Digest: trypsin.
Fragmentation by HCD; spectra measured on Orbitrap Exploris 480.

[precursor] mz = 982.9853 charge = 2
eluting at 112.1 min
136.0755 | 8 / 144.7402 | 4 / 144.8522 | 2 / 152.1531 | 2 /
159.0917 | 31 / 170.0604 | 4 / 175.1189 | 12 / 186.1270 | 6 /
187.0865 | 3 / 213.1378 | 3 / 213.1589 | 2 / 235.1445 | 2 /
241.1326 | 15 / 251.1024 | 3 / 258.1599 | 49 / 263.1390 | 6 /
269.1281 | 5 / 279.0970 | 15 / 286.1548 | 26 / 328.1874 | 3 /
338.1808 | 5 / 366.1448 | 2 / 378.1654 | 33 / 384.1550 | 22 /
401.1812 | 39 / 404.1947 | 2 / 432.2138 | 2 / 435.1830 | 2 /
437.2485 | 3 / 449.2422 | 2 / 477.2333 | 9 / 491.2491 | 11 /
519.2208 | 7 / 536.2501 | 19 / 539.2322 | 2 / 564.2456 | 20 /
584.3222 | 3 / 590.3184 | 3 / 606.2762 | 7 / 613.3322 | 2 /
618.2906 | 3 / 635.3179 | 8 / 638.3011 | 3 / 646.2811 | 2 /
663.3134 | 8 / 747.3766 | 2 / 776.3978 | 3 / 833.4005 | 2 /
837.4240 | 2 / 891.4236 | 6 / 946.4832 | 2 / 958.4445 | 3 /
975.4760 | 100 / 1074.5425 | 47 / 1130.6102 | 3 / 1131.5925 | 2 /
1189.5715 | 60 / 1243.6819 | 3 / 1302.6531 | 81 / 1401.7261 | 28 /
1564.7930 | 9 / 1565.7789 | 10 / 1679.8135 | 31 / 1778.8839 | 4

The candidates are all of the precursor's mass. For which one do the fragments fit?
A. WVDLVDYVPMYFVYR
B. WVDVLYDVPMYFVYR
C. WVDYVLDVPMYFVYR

Candidate C: WVDYVLDVPMYFVYR.

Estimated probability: 99%
Annotated peaks: 136.0755 imm Y, 159.0917 imm W, 175.1189 y1, 213.1589 internal VL, 235.1445 internal YV-CO, 251.1024 internal DY-CO, 258.1599 a2, 263.1390 internal YV, 279.0970 internal DY, 286.1548 b2, 328.1874 internal VLD, 338.1808 y2, 378.1654 internal VDY, 401.1812 b3, 437.2485 y3, 477.2333 internal VDYV, 491.2491 internal DYVL, 536.2501 a4, 539.2322 internal PMYF, 564.2456 b4, 584.3222 y4, 635.3179 a5, 638.3011 internal PMYFV, 663.3134 b5, 747.3766 y5, 776.3978 b6, 891.4236 b7, 958.4445 y7-NH3, 975.4760 y7, 1074.5425 y8, 1189.5715 y9, 1302.6531 y10, 1401.7261 y11, 1564.7930 y12, 1679.8135 y13, 1778.8839 y14
Probable second peptide in the scan: TSFAEGELALLDLLDSDR [z=2] - 833.4005 y7, 946.4832 y8, 1130.6102 y10, 1243.6819 y11